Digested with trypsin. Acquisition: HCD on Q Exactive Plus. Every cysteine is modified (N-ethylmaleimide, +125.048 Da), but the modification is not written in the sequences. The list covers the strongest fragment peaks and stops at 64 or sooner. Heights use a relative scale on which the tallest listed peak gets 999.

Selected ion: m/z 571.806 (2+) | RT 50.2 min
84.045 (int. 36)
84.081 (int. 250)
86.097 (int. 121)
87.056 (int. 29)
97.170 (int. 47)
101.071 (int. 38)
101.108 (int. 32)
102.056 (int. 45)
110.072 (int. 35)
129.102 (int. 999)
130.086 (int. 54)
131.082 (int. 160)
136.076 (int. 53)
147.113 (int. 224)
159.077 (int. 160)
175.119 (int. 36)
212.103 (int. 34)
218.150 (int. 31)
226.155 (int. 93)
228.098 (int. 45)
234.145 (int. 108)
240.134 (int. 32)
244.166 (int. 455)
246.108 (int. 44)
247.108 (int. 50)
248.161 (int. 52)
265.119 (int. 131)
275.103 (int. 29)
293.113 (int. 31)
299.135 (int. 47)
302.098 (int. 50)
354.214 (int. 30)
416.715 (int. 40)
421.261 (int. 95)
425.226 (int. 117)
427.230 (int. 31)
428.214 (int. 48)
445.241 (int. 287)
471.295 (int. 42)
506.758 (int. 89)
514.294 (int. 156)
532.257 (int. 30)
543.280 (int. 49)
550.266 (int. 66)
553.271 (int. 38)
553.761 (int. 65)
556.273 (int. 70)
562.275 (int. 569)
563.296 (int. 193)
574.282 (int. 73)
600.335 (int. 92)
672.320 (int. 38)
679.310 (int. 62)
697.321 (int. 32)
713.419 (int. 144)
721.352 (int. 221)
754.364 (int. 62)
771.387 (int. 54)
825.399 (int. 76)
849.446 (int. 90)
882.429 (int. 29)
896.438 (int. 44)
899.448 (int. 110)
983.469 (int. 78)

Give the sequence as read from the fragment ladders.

Precursor (2+) at m/z 571.806: neutral mass 1141.597 Da.

y series, read from the C-terminus, beginning at water plus a proton (19.018):
y1 147.113: +128.095 = K
y2 244.166: +97.053 = P
y4 471.295: +227.129 = a gap that may be A + R, or L/I + N, or Q + V (this step gives no order)
y5 600.335: +129.040 = E
y6 713.419: +113.084 = L/I
Beyond the last y ion, up to the whole peptide (MH+): 429.19 = residues left unassigned

b ions in order from the N-terminus, measured from a proton (1.007):
b 302.098: +301.091 = a gap that may be D + W (this step gives no order)
b 543.280: +241.182 = a gap that may be K + L/I (this step gives no order)
b 672.320: +129.040 = E
b 771.387: +99.067 = V
b 899.448: +128.061 = Q
From: last b ion; to: whole peptide (MH+ - H2O); difference: 225.15 = a gap that may be K + P (this step gives no order)

Joining the ladders at b 302.098 and y 713.419: 128.10 = K

That gives {301.091}KLEVQPK; these steps do not settle the rest. L is written for L/I.

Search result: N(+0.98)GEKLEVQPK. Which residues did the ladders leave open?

The gap of 301.091 is N(+0.98)GE, calculated 301.091.
Whole peptide: calculated 1141.598 Da, measured 1141.597.

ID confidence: 0.99
Interpreted peaks:
* 84.045 = imm(E-H2O)
* 84.081 = imm(K-NH3)
* 86.097 = imm(L/I)
* 101.071 = imm(Q)
* 101.108 = imm(K)
* 102.056 = imm(E)
* 129.102 = y(1)-H2O
* 130.086 = y(1)-NH3
* 147.113 = y(1)
* 226.155 = y(2)-H2O
* 244.166 = y(2)
* 302.098 = b(3)
* 354.214 = y(3)-H2O
* 421.261 = y(7)++
* 471.295 = y(4)
* 514.294 = y(9)++
* 543.280 = b(5)
* 563.296 = prec-NH3++
* 600.335 = y(5)
* 672.320 = b(6)
* 713.419 = y(6)
* 754.364 = b(7)-NH3
* 771.387 = b(7)
* 899.448 = b(8)